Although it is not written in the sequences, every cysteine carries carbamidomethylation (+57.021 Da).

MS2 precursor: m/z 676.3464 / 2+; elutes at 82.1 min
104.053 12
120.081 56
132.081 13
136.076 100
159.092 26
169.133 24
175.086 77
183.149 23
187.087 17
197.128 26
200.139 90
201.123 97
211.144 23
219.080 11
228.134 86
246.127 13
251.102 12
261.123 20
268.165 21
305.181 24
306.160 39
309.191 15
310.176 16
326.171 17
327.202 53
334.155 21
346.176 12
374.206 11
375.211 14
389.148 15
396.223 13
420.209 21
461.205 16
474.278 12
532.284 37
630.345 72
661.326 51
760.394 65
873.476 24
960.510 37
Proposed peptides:
1. DLYSLVEATNAR [strong, 90%]
Molecular formula: C58H94N16O21; Calculated monoisotopic mass: 1350.6779 Da; Precursor mass error: +0.2 ppm; Matched intensity: 32%; Bonds covered: 5 of 11; From protein: D-2-hydroxyglutarate--pyruvate transhydrogenase DLD2 (DLD2, P46681); Species: Saccharomyces cerevisiae; Observed mass: 1350.678 Da
Peak annotations: 532.28 (y5); 661.33 (y6); 760.39 (y7); 873.48 (y8); 960.51 (y9); 461.21 (b4-H2O); 201.12 (a2); 136.08 (Y immonium)

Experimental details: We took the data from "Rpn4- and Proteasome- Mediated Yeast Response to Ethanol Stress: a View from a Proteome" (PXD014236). Biological source: Saccharomyces cerevisiae. Baker's yeast strains (wild type, RPN4 deletion, and reduced-proteasome PRE1 promoter mutant) were exposed briefly to ethanol. The proteomes were compared to see how the ubiquitin-proteasome system and Rpn4 shape the ethanol stress response. Recorded for this sample: medium: YPD. Proteins were digested with trypsin. The data come from Q Exactive HF.